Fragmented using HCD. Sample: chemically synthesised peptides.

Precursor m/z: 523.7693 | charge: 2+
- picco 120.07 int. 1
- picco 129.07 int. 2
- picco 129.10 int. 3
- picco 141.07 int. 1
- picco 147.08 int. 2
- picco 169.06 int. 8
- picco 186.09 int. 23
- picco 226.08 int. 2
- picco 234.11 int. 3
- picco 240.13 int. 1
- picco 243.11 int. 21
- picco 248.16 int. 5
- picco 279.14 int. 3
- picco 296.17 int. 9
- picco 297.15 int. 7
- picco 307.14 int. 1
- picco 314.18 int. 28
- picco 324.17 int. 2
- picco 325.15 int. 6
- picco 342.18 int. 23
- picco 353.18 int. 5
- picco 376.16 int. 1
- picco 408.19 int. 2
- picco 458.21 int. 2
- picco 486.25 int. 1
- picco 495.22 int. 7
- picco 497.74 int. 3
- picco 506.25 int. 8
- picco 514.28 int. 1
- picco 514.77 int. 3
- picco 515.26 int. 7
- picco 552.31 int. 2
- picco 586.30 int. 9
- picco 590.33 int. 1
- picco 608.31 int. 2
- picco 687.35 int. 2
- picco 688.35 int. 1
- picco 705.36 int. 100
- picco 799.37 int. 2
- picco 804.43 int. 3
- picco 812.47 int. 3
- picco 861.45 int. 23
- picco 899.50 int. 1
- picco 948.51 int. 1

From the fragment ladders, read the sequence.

A neutral mass of 1045.524 Da follows from the precursor at m/z 523.7693 with charge 2+.

y series, read from the C-terminus, starting from water plus a proton (19.018):
y1 120.07: +101.05 = T
y2 248.16: +128.09 = K
y3 408.19: +160.03 = C(+57.02)
y4 495.22: +87.03 = S
y5 608.31: +113.09 = L/I
y6 705.36: +97.05 = P
y7 804.43: +99.07 = V
y8 861.45: +57.02 = G
Gap from the last y ion to MH+: 185.08 = a gap that fits A + N, or G + Q (order open)

b series (read from the N-terminus; start 1.007, a proton):
b2 186.09: +185.08 = a gap that fits A + N, or G + Q (order open)
b3 243.11: +57.02 = G
b4 342.18: +99.07 = V
b6 552.31: +210.13 = a gap that fits L/I + P (order open)
b8 799.37: +247.06 = a gap that fits C(+57.02) + S (order open)
From the last b ion to the whole peptide (MH+ - H2O): 229.15 = a gap that fits K + T (order open)

Combined: [185.08]GVPLSC[Carbamidomethyl]KT. These steps give only the mass of each gap. Leu and Ile weigh the same, so both are written L.

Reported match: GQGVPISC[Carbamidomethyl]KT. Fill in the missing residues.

185.08: GQ, 185.080 by calculation
Peptide mass: 1045.523 Da (calculated).

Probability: 0.99
Ion assignments: 120.07 y1 | 248.16 y2 | 408.19 y3 | 495.22 y4 | 608.31 y5 | 705.36 y6 | 353.18 y6 2+ | 804.43 y7 | 861.45 y8 | 186.09 b2 | 243.11 b3 | 342.18 b4 | 552.31 b6 | 799.37 b8 | 687.35 y6-H2O | 486.25 y9-H2O 2+ | 169.06 b2-NH3 | 226.08 b3-NH3 | 324.17 b4-H2O | 325.15 b4-NH3 | 314.18 a4 | 515.26 p-NH3 2+ | 376.16 int(SC[Carbamidomethyl]K) | 458.21 int(PISC[Carbamidomethyl]) | 586.30 int(PISC[Carbamidomethyl]K)
Apparently also in the isolation window: PSSAITRVSQ [z=2] - 147.08 y1 | 234.11 y2 | 590.33 y5 | 812.47 b8 | 899.50 b9 | 948.51 y9